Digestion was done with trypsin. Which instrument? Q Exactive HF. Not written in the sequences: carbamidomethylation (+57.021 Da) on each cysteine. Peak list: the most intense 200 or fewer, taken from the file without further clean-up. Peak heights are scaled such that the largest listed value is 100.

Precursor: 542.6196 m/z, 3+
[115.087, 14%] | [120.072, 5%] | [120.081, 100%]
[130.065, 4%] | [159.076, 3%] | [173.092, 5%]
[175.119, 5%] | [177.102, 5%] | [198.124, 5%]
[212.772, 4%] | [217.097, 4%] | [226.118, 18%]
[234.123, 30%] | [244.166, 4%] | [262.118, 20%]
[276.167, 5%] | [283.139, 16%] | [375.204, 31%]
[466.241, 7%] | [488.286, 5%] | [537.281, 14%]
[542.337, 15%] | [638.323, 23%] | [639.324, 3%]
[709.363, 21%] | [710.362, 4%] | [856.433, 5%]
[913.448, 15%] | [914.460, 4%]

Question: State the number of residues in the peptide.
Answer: It contains 14 residues.

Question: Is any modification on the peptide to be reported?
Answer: Yes. Modification list: oxidation to kynurenine on W12.

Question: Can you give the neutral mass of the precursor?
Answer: 1624.837 Da, where the mass equals 3 times (m/z − 1.00728).

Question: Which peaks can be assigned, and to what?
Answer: Imm-F (120.081), int AT (173.092), y_1 (175.119), int PQ-CO (198.124), int PQ (226.118), a_2 (234.123), b_2 (262.118), y_2 (276.167), int PQG (283.139), b_3 (375.204), y_3 (466.241), b_4 (488.286), y_4 (537.281), y_5 (638.323), y_5 isotope (639.324), y_6 (709.363), y_6 isotope (710.362), y_7 (856.433), y_8 (913.448)

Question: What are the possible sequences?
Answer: {"NFLIPQGFATAW[Trp->Kynurenin]TR": "fairly high, 90%"}

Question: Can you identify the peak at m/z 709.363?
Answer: The peak at m/z 709.363 belongs to y_6, i.e. the last 6 residues (ATAWTR), charge 1+.

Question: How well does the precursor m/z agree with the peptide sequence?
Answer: Calculation gives m/z 542.6193, hence an error of +0.5 ppm.

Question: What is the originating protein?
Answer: 50S ribosomal protein L9 (rplI, A0ACD4B6M7, Microbacterium maritypicum), residues 29 to 42.